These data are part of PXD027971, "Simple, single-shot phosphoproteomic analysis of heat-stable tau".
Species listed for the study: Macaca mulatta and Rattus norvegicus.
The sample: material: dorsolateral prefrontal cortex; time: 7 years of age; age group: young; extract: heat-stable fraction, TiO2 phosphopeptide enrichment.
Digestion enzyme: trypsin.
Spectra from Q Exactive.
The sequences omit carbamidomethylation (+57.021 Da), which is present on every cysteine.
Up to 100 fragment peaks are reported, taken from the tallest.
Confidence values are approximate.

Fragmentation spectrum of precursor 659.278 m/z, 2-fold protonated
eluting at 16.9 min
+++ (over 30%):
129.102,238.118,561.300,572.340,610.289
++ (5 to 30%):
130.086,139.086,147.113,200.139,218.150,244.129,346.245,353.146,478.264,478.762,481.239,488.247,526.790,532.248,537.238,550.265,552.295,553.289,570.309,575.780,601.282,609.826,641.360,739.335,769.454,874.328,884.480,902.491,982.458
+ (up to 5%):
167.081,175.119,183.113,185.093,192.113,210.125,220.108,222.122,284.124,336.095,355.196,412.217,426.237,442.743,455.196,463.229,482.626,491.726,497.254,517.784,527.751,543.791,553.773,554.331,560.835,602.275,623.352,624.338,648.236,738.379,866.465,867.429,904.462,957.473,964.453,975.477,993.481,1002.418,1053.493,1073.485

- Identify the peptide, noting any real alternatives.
  1. S(+79.97)PADKS(+79.97)PEKAK [99%]

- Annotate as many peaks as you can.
  610.289 → prec-H3PO4 2+
238.118 → b3-H3PO4
129.102 → y1-H2O
572.340 → y5
218.150 → y2
884.480 → y8-H3PO4
526.790 → y10-H3PO4 2+
641.360 → y6-H3PO4
982.458 → y8
147.113 → y1
575.780 → y10 2+
481.239 → b5-H3PO4
353.146 → b4-H3PO4
769.454 → y7-H3PO4
200.139 → y2-H2O
346.245 → y3
478.762 → y9-H3PO4 2+ M+1
478.264 → y9-H3PO4 2+
537.238 → b10-H3PO4 2+
244.129 → int DK
739.335 → y6
130.086 → y1-NH3
874.328 → b8-H3PO4
442.743 → y8-H3PO4 2+
648.236 → b6-H3PO4
426.237 → int PEKA
167.081 → b2-H3PO4
867.429 → y7
554.331 → y5-H2O
412.217 → int PADK
964.453 → y8-H2O
284.124 → int PAD
336.095 → b3
1053.493 → y9
355.196 → int PEK

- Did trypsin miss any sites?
  2, after K5 and K9.

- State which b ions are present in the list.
  b3.

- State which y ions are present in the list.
  y1, y2, y3, y5, y6, y7, y8, y9 and y10.

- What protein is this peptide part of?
  Neurofilament heavy polypeptide (NEFH, A0A5F7ZGF5, Macaca mulatta), residues 773 to 783; it is shared, with other genes numbering 1.